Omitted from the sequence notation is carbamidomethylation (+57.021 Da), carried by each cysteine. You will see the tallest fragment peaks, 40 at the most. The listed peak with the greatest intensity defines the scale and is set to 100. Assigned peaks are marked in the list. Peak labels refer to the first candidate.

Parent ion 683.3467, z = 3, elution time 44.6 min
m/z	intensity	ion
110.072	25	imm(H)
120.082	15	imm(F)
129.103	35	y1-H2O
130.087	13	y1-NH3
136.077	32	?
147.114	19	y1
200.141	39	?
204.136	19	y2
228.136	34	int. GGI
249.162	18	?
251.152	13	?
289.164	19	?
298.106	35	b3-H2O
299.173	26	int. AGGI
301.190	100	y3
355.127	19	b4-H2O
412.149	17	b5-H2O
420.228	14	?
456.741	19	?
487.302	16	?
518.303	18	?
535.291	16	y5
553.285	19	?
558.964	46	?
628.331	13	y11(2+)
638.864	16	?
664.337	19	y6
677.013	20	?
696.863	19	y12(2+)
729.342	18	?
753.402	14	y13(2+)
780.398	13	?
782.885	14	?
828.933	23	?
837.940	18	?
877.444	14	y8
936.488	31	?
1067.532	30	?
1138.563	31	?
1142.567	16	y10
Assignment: Q[+0.9840]DAGGILHIHQNVESFPGK
Confidence: 70%
Competing matches: QDAGGILHIHQNVESFPGK with an M+1 precursor [15%]
Taxon: Homo sapiens

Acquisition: The sample was sourced from Homo sapiens. The proteins had been digested by trypsin. Fragmentation type: HCD.